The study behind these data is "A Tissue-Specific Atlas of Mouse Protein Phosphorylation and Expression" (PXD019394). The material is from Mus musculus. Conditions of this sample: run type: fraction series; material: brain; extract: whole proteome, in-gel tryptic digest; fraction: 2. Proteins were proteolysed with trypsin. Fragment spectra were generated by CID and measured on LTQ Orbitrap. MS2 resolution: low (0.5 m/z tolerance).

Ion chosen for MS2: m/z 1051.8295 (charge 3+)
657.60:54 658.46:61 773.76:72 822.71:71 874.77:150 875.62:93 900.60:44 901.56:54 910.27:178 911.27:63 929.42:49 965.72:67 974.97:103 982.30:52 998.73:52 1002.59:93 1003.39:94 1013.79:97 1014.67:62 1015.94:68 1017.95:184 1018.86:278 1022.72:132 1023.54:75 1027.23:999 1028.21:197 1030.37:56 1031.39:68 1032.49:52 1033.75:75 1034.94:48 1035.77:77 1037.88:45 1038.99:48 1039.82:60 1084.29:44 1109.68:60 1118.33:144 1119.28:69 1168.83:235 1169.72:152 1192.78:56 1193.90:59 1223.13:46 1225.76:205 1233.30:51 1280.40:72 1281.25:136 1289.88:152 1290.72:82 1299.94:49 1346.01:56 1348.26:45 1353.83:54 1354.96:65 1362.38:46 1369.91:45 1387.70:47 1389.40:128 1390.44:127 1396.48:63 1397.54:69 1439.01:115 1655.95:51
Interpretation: FEVAQELTLSSEAPQEADSFM[Oxidation]GVESGHIK picked at isotope +1 (0.40); FEVAQELTLSSEAPQ[Deamidated]EADSFM[Oxidation]GVESGHIK (0.35)
Precursor neutral mass: 3152.467 Da (M+1 peak)
Identified fragments, taking the likeliest candidate: 874.77 y16^2+, 910.27 y17^2+, 1017.95 y19^2+, 1168.83 y22^2+, 1289.88 y24^2+, 1353.83 y25^2+, 1389.40 y26^2+, 1439.01 y27^2+, 1002.59 y28^3+, 1031.39 b9, 1387.70 b13-18, 1118.33 y21^2+ or b10, 1032.49 b9 iso1